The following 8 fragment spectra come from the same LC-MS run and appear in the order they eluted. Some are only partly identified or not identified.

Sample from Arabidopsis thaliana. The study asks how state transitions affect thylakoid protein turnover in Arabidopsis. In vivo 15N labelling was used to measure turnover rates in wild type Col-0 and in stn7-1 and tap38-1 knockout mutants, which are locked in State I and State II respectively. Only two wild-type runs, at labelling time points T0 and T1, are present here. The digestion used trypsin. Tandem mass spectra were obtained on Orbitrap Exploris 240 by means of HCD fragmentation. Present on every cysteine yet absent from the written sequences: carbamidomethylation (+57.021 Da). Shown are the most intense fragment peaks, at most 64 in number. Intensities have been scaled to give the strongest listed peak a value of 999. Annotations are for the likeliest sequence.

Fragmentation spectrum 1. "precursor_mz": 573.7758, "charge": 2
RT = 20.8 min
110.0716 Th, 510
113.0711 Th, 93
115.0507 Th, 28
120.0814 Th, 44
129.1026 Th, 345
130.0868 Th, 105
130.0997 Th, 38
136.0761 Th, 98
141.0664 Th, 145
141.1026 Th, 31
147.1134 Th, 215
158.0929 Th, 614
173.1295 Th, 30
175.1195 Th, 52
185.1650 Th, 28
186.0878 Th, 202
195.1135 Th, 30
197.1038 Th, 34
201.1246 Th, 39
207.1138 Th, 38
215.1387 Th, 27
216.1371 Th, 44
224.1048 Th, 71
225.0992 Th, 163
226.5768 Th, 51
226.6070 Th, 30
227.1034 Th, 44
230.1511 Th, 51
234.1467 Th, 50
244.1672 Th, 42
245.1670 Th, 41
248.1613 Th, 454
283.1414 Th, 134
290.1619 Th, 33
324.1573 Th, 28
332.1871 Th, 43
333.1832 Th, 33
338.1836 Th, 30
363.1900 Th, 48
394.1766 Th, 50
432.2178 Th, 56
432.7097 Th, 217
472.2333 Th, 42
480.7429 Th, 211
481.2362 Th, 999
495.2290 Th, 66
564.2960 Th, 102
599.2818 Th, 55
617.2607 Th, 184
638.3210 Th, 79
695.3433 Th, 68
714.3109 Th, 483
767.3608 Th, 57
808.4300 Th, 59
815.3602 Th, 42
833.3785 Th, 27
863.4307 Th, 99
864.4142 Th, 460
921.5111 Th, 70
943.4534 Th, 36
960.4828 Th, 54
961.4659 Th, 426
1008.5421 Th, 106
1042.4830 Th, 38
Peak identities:
- y1, 147.1134
- y2, 248.1613
- y3, 363.1900
- y5, 638.3210
- y6, 767.3608
- y7, 864.4142
- y7 2+, 432.7097
- y8, 961.4659
- y8 2+, 481.2362
- b2, 186.0878
- b3, 283.1414
- y1-H2O, 129.1026
- y1-NH3, 130.0868
- y2-H2O, 230.1511
- y8-H2O, 943.4534
- y8-H2O 2+, 472.2333
- a2, 158.0929
- internal PP, 195.1135
- internal PE, 227.1034
- internal PPE, 324.1573
- internal PPEFQ, 599.2818
- internal PEFQN[+0.9840], 617.2607
- internal PPEFQN[+0.9840], 714.3109
- Imm-F, 120.0814
Sequence: NAPPEFQN[+0.9840]TK
Probability: 99%
Precursor error: +1.5 ppm
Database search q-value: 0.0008

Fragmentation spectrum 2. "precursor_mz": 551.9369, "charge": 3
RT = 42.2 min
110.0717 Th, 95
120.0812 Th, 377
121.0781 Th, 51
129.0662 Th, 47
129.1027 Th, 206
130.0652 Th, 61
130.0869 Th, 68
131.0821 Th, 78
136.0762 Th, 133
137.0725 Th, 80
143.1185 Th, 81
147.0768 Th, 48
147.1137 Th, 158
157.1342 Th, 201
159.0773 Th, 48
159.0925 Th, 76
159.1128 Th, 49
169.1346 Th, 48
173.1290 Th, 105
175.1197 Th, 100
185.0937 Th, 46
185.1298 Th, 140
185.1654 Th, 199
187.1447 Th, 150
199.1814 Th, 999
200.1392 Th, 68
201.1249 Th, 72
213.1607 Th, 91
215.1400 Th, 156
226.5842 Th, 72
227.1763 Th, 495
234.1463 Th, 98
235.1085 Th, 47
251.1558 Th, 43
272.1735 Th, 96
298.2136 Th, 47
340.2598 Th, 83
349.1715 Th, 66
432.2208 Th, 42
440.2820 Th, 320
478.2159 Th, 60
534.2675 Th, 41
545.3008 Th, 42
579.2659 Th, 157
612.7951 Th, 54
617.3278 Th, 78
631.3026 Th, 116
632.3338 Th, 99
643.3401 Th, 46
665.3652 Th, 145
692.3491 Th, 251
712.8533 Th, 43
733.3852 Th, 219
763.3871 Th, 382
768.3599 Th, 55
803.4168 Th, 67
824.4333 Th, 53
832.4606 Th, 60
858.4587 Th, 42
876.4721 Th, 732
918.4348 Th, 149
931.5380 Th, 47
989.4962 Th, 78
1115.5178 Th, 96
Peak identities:
- y1, 175.1197
- y5, 631.3026
- y6, 768.3599
- y10 2+, 612.7951
- y12 2+, 712.8533
- Imm-H, 110.0717
Sequence: MPSLLDIDHPCAQR at M+1
Probability: 70%

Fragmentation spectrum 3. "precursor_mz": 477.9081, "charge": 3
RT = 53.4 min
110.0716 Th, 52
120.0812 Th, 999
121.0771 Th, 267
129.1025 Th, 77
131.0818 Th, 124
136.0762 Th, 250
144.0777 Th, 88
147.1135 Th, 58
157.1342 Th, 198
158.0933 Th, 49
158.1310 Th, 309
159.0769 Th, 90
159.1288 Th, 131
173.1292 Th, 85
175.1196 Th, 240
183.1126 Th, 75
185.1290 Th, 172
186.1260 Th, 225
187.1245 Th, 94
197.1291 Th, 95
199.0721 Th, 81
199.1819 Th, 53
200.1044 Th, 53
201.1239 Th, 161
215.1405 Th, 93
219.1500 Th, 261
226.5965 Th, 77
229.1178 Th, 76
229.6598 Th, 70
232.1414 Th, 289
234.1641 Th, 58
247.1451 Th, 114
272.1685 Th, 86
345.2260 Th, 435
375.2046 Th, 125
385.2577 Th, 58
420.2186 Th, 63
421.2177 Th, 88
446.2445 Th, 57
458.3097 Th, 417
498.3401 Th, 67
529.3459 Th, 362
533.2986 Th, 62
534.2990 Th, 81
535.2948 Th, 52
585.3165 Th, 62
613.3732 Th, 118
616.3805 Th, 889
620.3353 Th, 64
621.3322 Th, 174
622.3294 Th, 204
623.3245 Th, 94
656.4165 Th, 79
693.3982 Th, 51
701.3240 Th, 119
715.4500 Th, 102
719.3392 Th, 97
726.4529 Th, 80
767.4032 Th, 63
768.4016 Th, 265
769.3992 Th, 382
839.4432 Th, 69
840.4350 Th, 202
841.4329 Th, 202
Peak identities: none made
Sequence: not identified

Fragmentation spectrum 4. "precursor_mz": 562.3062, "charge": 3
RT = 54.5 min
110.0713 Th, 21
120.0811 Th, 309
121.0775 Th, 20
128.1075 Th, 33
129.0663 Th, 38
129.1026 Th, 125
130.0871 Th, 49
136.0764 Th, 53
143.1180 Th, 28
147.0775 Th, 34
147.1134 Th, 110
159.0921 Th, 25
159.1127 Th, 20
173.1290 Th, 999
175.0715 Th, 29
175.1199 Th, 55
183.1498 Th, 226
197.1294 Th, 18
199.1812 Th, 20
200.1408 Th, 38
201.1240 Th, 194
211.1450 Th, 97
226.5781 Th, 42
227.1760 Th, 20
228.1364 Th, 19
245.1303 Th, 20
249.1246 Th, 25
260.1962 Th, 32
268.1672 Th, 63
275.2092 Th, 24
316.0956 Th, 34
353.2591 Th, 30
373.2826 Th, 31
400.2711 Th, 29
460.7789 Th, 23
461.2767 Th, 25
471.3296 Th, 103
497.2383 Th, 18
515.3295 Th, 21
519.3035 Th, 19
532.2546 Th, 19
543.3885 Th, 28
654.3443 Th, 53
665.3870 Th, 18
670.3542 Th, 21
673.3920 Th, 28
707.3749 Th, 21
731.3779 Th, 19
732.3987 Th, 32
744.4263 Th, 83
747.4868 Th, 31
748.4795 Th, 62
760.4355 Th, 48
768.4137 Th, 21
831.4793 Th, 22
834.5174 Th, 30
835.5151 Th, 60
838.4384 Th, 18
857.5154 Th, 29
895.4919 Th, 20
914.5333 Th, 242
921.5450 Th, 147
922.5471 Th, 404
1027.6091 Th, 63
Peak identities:
- y1, 175.1199
- y5, 515.3295
- y8, 760.4355
- y9, 831.4793
- b5, 497.2383
- b7, 707.3749
- Imm-F, 120.0811
Sequence: PNTPSPIFAGSTGGLLR
Probability: 65%

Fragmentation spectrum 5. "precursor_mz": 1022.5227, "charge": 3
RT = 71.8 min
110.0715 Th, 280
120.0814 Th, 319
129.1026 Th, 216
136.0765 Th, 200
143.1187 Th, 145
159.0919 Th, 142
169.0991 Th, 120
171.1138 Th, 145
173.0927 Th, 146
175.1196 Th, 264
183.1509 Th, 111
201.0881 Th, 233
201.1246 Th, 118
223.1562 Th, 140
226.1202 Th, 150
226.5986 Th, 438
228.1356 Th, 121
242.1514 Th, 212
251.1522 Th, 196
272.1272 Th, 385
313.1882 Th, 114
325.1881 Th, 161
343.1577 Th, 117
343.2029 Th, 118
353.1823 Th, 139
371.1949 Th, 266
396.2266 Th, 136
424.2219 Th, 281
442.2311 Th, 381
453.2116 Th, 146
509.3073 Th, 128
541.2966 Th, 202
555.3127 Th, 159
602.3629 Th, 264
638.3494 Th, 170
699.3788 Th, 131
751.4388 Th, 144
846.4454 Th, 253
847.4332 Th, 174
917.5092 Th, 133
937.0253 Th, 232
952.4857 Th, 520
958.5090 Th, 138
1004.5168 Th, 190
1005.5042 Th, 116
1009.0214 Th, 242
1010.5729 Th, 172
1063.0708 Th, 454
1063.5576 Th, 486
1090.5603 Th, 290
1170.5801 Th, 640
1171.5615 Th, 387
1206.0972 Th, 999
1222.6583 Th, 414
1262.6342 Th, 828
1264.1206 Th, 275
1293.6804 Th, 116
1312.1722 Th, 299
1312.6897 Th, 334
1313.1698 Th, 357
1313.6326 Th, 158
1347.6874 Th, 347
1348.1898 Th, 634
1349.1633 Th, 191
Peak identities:
- y1, 175.1196
- y5, 602.3629
- y14 2+, 846.4454
- y16 2+, 952.4857
- y17 2+, 1009.0214
- y18 2+, 1090.5603
- y19 2+, 1170.5801
- y20 2+, 1206.0972
- y21 2+, 1262.6342
- y22 2+, 1312.1722
- y23 2+, 1347.6874
- b2, 201.0881
- b3, 272.1272
- b4, 371.1949
- b5, 442.2311
- b6, 541.2966
- y6-H2O, 699.3788
- b4-H2O, 353.1823
- b5-H2O, 424.2219
- a2, 173.0927
- internal AV-CO, 143.1187
- internal AV, 171.1138
- internal IS, 201.1246
- internal IN, 228.1356
- internal AAV, 242.1514
- internal AAVA, 313.1882
- Imm-Y, 136.0765
- y23 2+ M+1, 1348.1898
Sequence: EAAVAVLACYLPDQYRPISETDINSIR at M+1
Probability: 99%
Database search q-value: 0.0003

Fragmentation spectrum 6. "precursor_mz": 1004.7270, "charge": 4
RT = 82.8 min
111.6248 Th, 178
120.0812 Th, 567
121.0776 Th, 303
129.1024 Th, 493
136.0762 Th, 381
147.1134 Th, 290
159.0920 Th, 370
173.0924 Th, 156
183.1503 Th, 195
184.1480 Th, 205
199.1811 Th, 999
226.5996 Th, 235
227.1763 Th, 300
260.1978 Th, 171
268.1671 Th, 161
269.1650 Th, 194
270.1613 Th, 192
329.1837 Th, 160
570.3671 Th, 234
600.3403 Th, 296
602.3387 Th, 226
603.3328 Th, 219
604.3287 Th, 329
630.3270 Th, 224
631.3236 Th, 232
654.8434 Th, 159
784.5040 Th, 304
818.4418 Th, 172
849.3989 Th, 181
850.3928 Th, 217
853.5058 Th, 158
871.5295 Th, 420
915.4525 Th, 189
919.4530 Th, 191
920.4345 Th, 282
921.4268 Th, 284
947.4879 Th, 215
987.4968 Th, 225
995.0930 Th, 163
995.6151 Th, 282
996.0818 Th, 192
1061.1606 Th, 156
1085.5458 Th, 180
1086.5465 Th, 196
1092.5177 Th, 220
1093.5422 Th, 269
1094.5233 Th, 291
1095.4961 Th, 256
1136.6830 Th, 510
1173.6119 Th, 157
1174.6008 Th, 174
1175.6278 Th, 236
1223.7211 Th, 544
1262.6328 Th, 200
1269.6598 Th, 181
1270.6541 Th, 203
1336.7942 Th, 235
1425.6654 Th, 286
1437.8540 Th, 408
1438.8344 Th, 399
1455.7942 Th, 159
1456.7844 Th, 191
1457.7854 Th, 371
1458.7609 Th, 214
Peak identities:
- y7, 818.4418
- y8, 947.4879
- y11 2+, 654.8434
- y18 2+, 1086.5465
- y27 3+, 1094.5233
- b2, 227.1763
- a2, 199.1811
- Imm-F, 120.0812
- Imm-Y, 136.0762
- Imm-W, 159.0920
Sequence: LINDYNTMSIWDFNDKYGDVWDFTIEKDDIATR at M+2
Probability: 40%
Other contenders: LINDYNTMSIWDFN[+0.9840]DKYGDVWDFTIEKDDIATR at M+1 [10%]
Either deamidation, or the instrument picked a heavier isotope.

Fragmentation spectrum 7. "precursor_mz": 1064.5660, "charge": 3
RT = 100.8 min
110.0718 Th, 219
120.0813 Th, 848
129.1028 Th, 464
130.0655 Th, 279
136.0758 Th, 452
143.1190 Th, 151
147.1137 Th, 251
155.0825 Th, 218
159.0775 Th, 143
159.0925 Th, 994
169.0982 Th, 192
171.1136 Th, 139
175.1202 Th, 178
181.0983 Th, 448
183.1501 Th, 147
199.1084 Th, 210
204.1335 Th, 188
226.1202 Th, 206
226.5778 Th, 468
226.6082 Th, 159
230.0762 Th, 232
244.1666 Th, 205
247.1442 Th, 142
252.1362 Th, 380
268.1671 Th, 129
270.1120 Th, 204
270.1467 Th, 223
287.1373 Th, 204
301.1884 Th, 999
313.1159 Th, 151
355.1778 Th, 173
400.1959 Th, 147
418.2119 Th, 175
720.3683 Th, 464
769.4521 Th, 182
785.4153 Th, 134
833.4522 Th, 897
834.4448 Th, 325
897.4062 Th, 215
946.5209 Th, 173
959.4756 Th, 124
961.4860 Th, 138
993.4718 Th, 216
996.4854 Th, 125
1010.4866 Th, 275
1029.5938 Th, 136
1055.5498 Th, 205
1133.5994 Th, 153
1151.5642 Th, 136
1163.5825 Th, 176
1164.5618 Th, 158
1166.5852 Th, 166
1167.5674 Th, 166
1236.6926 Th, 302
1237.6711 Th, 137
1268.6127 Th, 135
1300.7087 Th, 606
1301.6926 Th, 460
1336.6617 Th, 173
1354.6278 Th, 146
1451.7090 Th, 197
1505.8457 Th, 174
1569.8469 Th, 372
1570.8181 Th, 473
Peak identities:
- y1, 147.1137
- y7, 833.4522
- y8, 946.5209
- y11, 1300.7087
- y14, 1569.8469
- y14 2+, 785.4153
- b2, 247.1442
- b8, 897.4062
- b9, 1010.4866
- b11, 1166.5852
- b13, 1451.7090
- y1-H2O, 129.1028
- y7-CH4SO, 769.4521
- y14-CH4SO, 1505.8457
- internal PTA-H2O, 252.1362
- internal GIP, 268.1671
- internal PTA, 270.1467
- internal PAW, 355.1778
- Imm-F, 120.0813
- Imm-Y, 136.0758
- Imm-W, 159.0925
Sequence: VFETGEYALVGWVGIPTAPAWLPTDM[+15.9949]LIK at M+1
Probability: 90%
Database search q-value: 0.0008

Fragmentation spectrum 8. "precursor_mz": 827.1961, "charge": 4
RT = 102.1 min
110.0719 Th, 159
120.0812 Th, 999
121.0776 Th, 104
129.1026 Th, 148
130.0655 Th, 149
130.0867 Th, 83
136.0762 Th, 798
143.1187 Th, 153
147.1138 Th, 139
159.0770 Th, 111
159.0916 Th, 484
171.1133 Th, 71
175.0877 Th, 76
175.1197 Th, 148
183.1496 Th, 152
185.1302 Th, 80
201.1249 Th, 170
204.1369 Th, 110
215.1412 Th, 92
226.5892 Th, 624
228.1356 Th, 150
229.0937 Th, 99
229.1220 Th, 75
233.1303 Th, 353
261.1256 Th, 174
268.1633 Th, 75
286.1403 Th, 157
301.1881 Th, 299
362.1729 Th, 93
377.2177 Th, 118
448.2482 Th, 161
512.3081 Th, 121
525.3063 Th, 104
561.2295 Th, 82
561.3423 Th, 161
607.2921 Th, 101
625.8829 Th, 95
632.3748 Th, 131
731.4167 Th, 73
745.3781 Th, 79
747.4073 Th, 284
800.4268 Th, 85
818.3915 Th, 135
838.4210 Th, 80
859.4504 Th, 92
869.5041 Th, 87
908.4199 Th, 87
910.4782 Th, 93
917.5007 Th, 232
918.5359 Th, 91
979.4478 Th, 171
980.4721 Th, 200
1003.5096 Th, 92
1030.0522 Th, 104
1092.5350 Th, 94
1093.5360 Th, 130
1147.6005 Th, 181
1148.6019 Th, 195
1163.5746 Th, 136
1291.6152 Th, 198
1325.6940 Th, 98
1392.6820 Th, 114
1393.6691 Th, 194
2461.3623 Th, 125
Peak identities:
- y1, 175.1197
- y3, 377.2177
- y4, 448.2482
- y5, 561.3423
- y6, 632.3748
- y7, 747.4073
- y9, 917.5007
- y11, 1147.6005
- b2, 171.1133
- b3, 286.1403
- b5, 512.3081
- b12 2+, 625.8829
- b19 2+, 1030.0522
- a2, 143.1187
- Imm-Y, 136.0762
- y11 M+1, 1148.6019
Sequence: AVDLIVKEPATLLEYSMNAVTEGIDAIATTR at M+1
Probability: 90%
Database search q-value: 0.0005